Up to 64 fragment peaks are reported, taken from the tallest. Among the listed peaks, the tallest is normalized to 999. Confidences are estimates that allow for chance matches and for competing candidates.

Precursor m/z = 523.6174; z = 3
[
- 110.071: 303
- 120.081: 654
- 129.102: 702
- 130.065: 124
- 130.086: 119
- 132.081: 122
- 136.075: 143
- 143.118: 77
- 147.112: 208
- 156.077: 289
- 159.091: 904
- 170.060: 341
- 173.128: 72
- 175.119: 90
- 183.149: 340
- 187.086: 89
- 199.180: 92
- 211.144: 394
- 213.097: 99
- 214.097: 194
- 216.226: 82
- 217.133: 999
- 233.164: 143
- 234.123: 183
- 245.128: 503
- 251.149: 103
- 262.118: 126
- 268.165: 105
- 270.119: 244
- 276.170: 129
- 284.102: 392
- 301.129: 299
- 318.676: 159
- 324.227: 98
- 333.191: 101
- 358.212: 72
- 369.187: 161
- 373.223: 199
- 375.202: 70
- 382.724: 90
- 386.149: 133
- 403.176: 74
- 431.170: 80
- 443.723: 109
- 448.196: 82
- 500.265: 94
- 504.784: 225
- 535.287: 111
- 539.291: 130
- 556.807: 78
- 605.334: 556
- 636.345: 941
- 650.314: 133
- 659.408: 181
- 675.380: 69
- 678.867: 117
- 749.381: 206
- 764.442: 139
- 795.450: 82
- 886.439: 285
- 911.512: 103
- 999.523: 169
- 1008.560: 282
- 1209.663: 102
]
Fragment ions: imm H at 110.071, imm F at 120.081, y1 at 156.077, imm W at 159.091, internal LP-CO at 183.149, internal LP at 211.144, y2 at 213.097, internal PF-CO at 217.133, internal NF-CO at 234.123, internal PF at 245.128, internal NF at 262.118, internal PGL at 268.165, y3 at 270.119, internal FK at 276.170, b2-NH3 at 284.102, b2 at 301.129, y7 2+ at 318.676, internal FLP at 358.212, y4 at 369.187, internal PFK at 373.223, internal NFL at 375.202, y8 2+ at 382.724, b3-NH3 at 431.170, b3 at 448.196, y10 2+ at 504.784, b9-H2O 2+ at 535.287, y6 at 539.291, y7 at 636.345, y8 at 764.442, y9 at 911.512, y10 at 1008.560
Proposed peptide: WNFLPFKPGLVGGH [99%]
Formula: C78H109N19O16
Calculated monoisotopic mass: 1567.8300 Da
Cleavages seen: 11 of 13
Neutral mass: 1567.830 Da
Residues whose order the peaks leave open: W1-N2, G9-L10

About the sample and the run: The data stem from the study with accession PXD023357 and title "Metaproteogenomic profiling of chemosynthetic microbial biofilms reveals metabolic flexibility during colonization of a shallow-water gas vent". Sample details: organism: microbial mat metagenome (Epsilon- and Gammaproteobacteria); material: filamentous microbial biofilm; setting: shallow-water marine gas vent, about 3 m depth; extract: total protein, Laemmli buffer and urea, in-gel trypsin digest; method: label-free nanoLC-MS/MS, C18, Q Exactive HF, data-dependent acquisition. Cleavage enzyme: trypsin.